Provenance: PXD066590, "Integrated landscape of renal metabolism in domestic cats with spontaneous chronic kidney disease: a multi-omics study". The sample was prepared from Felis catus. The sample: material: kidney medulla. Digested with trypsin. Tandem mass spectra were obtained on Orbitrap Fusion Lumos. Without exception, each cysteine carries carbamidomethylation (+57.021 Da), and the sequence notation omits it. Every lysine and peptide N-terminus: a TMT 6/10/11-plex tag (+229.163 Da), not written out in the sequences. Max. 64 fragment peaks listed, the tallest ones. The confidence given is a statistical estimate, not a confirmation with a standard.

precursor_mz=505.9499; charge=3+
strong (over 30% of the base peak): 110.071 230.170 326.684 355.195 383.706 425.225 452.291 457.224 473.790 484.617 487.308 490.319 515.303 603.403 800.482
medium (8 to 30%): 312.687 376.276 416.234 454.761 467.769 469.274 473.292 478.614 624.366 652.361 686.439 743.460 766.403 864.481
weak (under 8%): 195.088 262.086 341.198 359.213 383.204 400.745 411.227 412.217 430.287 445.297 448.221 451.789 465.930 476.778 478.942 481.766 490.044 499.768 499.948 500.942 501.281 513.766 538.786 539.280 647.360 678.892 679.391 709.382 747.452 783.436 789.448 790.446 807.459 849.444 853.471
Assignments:
immonium H 110.071
internal-HG 195.088
cleaved tag 230.170
internal-GGM(+15.99) 262.086
b4++ 326.684
b5++ 355.195
b1 359.213
y1 376.276
b6++ 383.706
b2 416.234
b7-H2O++ 448.221
b7++ 457.224
y2-NH3 473.292
precursor-CH4SO+++ 484.617
a3 487.308
y2 490.319
precursor-H2O+++ 499.948
b8++ 513.766
b3 515.303
y3 603.403
a4 624.366
b4 652.361
y4-CH4SO 686.439
b5 709.382
y5-CH4SO 743.460
b6 766.403
y6-CH4SO 800.482
y5 807.459
b7-CH4SO 849.444
y6 864.481
Best hit: EGVHGGM(+15.99)INK (confidence 99%)
Precursor error: -0.1 ppm
Intensity explained: 70%
Bond coverage: 9 of 9